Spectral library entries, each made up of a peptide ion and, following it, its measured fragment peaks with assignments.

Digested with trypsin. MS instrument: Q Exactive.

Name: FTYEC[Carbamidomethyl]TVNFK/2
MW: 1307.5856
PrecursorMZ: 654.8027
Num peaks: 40
101.070 5
102.056 5 imm. E
120.081 100 imm. F
129.103 13 y1-H2O
130.087 8 y1-NH3
133.044 5 imm. C(cam)
136.076 69 imm. Y
147.113 14 y1
173.129 5 internal-TV-CO
175.119 5
176.108 52
186.091 8
201.124 28 internal-TV
205.102 6
221.129 30 a2
229.119 11
231.113 11 b2-H2O
234.124 8 internal-NF-CO
237.124 20 internal-TY-CO
249.124 8 b2
262.087 5 internal-C[Carbamidomethyl]T
262.119 4 internal-NF
265.119 16 internal-TY
293.114 11 internal-YE
294.182 14 y2
310.176 5
315.179 6
343.144 5
373.120 6
391.199 10 y3-NH3
408.225 24 y3
507.294 7 y4
608.341 9 y5
629.329 5
707.384 5
752.382 4
768.373 16 y6
879.421 12
897.418 14 y7
1060.478 8 y8
Match probability: 99%

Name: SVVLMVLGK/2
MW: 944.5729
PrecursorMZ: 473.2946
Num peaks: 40
102.054 4
104.054 4 imm. M
110.071 3
114.092 9
120.081 22
129.103 10 y1-H2O
130.087 4 y1-NH3
147.113 6 y1
159.113 100 a2
169.133 2
171.149 1
175.119 2
185.165 11 internal-VL-CO
186.124 4 y2-H2O
187.108 29 b2
203.121 6 internal-MV-CO
204.135 20 y2
213.086 3
213.160 19 internal-VL
217.137 3 internal-LM-CO
231.116 6 internal-MV
241.155 1
245.132 12 internal-LM
255.146 2
262.141 3
286.178 4 b3
299.178 4
307.143 2
317.218 25 y3
344.200 23 internal-VLM
401.222 1 internal-MVLG
415.273 3
416.287 10 y4
419.240 3
443.269 6 internal-VVLM
457.281 1
547.327 12 y5
631.315 4
660.411 14 y6
759.481 12 y7
Match probability: 99%

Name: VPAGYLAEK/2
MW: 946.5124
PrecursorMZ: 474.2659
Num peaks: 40
101.071 35
102.056 100 imm. E
117.103 12
129.066 84
129.103 64 y1-H2O
130.087 34 y1-NH3
136.076 20 imm. Y
141.066 14
141.103 16
143.118 12
147.113 67 y1
159.077 17
171.149 14
183.113 41
187.072 42
187.144 19
199.145 23
201.124 23
213.087 19
215.139 15
229.119 40
240.135 12
244.167 25
258.109 46
258.145 12 y2-H2O
260.198 30
286.140 17
312.156 24
330.169 28 y3-NH3
361.245 53
387.162 16
472.277 19
490.286 44
589.357 78
680.362 18 y6
688.427 45
729.283 18
751.401 32 y7
848.455 16 y8
901.406 17
Match probability: 99%

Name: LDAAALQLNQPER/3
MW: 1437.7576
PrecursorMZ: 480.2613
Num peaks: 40
101.070 48 imm. Q
110.072 19
115.087 18
120.081 100
129.102 73
136.076 37
143.082 20
143.119 18
147.113 33
157.134 23
173.129 38
175.120 68 y1
183.114 23
185.165 22
187.072 24
187.144 26
199.181 18
201.125 27 a2
214.119 25 internal-AAA
229.119 39 b2
242.151 17
244.166 73
258.109 42 internal-DAA
258.144 23
259.165 25
286.139 25
300.156 34 b3
329.147 51 internal-DAAA
360.225 25
371.195 22 b4
384.187 23 y3-NH3
401.215 88 y3
442.229 32 b5
461.273 39
512.249 17 y4-NH3
529.272 22 y4
574.358 58
643.317 73 y5
673.425 69
756.402 56 y6
Match probability: 99%

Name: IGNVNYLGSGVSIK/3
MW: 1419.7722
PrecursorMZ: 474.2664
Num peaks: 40
101.071 10
119.050 7
120.081 12
129.103 34 y1-H2O
130.066 24
130.087 16 y1-NH3
136.076 100 imm. Y
147.113 32 y1
159.092 18
171.113 10 b2
172.072 8
173.129 9
175.119 11
187.108 10
187.145 60
199.108 8
211.145 7
214.119 8
215.140 19 y4-NH3^2+
226.120 11
240.134 6
248.161 14
260.198 7 y2
271.141 6 internal-GNV
285.156 13 b3
285.228 6
345.214 43
347.231 16 y3
397.148 7
481.240 6 b5-NH3
498.268 9 b5
498.340 21
508.277 8
555.231 14
584.216 14
599.287 9
647.375 43 y7
661.406 7
722.368 7
732.443 37
Match probability: 99%